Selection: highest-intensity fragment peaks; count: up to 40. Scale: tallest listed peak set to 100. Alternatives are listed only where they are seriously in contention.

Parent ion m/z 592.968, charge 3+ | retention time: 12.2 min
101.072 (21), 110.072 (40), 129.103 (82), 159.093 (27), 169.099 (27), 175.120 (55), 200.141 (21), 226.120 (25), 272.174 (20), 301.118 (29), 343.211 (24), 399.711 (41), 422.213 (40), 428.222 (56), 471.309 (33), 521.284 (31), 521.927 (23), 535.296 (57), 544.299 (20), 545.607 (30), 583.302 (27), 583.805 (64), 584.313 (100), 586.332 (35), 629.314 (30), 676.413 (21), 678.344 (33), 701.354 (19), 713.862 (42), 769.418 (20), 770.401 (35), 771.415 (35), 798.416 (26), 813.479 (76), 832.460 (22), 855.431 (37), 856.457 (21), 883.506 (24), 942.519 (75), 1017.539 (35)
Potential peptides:
1. AAAHAVWSGAGPDDKAPR: almost certain, 99%
Mods: none; Molecular formula: C77H117N25O24; Calculated mass: 1775.8703 Da; Intensity explained: 43%; Bond coverage: 13 of 17; Source protein: Alpha-L-arabinofuranosidase (C3Y92_03100, A0A4V0YQH1); Observed mass: 1775.882 Da
Marked peaks:
428.22: y(8)++
175.12: y(1)
713.86: y(14)++
399.71: y(7)++
110.07: immonium H
422.21: b(5)
855.43: y(8)
586.33: y(5)
471.31: y(4)
678.34: y(13)++
521.28: b(6)
545.61: y(16)+++
159.09: immonium W
798.42: y(7)
226.12: internal AGP
343.21: y(3)
521.93: y(15)+++
272.17: y(2)
701.35: y(6)

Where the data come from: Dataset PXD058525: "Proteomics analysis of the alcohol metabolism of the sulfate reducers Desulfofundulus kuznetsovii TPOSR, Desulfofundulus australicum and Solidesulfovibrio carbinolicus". Conditions of this sample: material: cells; genotype: wild type; treatment: electron donor: ethanol; dose: 20 mM; medium: sulfate basal medium with cobalt and vitamin B12; time: mid-exponential phase. Digestion of the proteins employed trypsin. These are HCD spectra acquired on Orbitrap Exploris 480.